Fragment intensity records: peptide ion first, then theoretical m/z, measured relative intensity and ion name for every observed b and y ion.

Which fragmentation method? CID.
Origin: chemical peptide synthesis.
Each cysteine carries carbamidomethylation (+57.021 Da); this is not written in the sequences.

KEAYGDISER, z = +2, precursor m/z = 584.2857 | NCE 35
mz[175.119]=20 (y1)
mz[258.145]=70 (b2)
mz[304.162]=10 (y2)
mz[329.182]=50 (b3)
mz[391.194]=90 (y3)
mz[420.198]=20 (y7++)
mz[492.245]=80 (b4)
mz[504.278]=539 (y4)
mz[520.238]=10 (y9++)
mz[549.267]=20 (b5)
mz[619.305]=80 (y5)
mz[664.294]=330 (b6)
mz[676.326]=490 (y6)
mz[777.378]=50 (b7)
mz[839.389]=420 (y7)
mz[864.410]=30 (b8)
mz[910.427]=999 (y8)
mz[993.452]=90 (b9)
mz[1039.469]=889 (y9)

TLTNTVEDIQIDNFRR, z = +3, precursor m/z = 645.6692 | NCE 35
mz[215.139]=40 (b2)
mz[296.669]=10 (y4++)
mz[531.277]=50 (b5)
mz[588.810]=10 (y9++)
mz[630.346]=10 (b6)
mz[653.331]=50 (y10++)
mz[702.865]=120 (y11++)
mz[753.389]=90 (y12++)
mz[810.410]=140 (y13++)
mz[860.934]=999 (y14++)

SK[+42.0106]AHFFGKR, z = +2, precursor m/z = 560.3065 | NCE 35
mz[175.119]=290 (y1)
mz[254.156]=20 (y4++)
mz[258.145]=310 (b2)
mz[303.214]=80 (y2)
mz[327.690]=40 (y5++)
mz[329.182]=410 (b3)
mz[360.235]=320 (y3)
mz[396.219]=360 (y6++)
mz[409.203]=10 (b7++)
mz[431.738]=629 (y7++)
mz[466.241]=340 (b4)
mz[473.251]=110 (b8++)
mz[507.304]=729 (y4)
mz[516.791]=110 (y8++)
mz[613.309]=400 (b5)
mz[654.372]=839 (y5)
mz[760.378]=240 (b6)
mz[791.431]=849 (y6)
mz[817.399]=140 (b7)
mz[862.468]=999 (y7)
mz[945.494]=490 (b8)

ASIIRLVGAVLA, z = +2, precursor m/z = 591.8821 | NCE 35
mz[203.139]=150 (y2)
mz[302.207]=90 (y3)
mz[373.245]=30 (y4)
mz[430.266]=120 (y5)
mz[441.282]=130 (b9++)
mz[456.305]=20 (y9++)
mz[490.816]=659 (b10++)
mz[512.847]=30 (y10++)
mz[529.334]=50 (y6)
mz[541.346]=50 (b5)
mz[547.358]=999 (b11++)
mz[556.364]=20 (y11++)
mz[642.419]=20 (y7)
mz[654.430]=70 (b6)
mz[753.498]=400 (b7)
mz[798.520]=30 (y8)
mz[810.520]=110 (b8)
mz[881.557]=430 (b9)
mz[911.604]=20 (y9)
mz[980.625]=659 (b10)

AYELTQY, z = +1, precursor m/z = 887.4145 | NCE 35
mz[310.140]=50 (y2)
mz[364.150]=120 (b3)
mz[411.187]=190 (y3)
mz[477.234]=220 (b4)
mz[524.271]=100 (y4)
mz[578.282]=529 (b5)
mz[653.314]=110 (y5)
mz[706.341]=999 (b6)

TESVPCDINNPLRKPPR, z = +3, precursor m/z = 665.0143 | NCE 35
mz[231.098]=40 (b2)
mz[318.130]=20 (b3)
mz[417.198]=20 (b4)
mz[602.867]=30 (y10++)
mz[740.396]=20 (y12++)
mz[789.308]=999 (b7)
mz[838.457]=40 (y14++)
mz[881.973]=310 (y15++)